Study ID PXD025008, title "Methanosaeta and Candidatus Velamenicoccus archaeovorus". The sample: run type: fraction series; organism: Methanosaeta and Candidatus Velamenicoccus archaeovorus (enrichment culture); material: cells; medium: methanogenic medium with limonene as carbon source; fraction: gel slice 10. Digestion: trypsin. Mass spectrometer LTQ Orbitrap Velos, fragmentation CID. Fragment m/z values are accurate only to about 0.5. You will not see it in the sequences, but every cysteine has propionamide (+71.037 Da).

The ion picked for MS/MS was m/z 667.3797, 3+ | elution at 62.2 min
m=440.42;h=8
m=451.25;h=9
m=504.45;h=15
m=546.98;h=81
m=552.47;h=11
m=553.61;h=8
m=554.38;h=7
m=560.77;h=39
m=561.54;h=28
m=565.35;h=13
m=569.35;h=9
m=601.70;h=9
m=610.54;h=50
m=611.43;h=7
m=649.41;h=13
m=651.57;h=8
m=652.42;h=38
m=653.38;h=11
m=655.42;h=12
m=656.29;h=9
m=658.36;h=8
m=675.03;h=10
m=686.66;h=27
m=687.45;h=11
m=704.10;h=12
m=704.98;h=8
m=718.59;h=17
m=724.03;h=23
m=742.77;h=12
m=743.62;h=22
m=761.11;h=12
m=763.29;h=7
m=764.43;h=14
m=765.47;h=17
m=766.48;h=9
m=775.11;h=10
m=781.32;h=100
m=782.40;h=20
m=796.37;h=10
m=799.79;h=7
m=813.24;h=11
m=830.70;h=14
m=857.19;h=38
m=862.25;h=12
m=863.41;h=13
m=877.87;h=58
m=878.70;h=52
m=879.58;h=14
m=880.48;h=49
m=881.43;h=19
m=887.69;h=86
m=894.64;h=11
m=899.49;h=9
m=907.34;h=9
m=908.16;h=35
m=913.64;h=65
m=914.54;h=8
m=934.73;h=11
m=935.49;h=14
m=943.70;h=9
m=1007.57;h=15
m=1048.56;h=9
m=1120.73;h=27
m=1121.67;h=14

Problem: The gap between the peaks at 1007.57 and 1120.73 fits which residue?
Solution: The separation is 113.16, consistent with leucine or isoleucine (L/I) at residue mass 113.08.

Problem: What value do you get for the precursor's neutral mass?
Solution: Applying (m/z − 1.00728) × 3 yields 1999.117 Da.

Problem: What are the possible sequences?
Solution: ILNVNPIDKIVESNYIR, 0.99

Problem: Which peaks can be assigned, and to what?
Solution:
781.32  y6
887.69  y15^2
913.64  b16^2
610.54  b11^2
880.48  y7
560.77  b10^2
652.42  y5
857.19  b15^2
1120.73  b10
724.03  y12^2
782.40  y6+i
881.43  y7+i
718.59  b13^2
1007.57  b9
504.45  b9^2
764.43  b7 or y6-17
830.70  y14^2
565.35  y4
863.41  y7-17
653.38  y5+i
675.03  b12^2
451.25  y3
440.42  b8^2 or b4
651.57  b6
763.29  y6-18

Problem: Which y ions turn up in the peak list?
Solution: y3, y4, y5, y6, y7, y12, y14 and y15.

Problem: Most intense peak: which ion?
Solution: The peak at m/z 781.32 is y6: the last 6 residues (ESNYIR), charge 1+.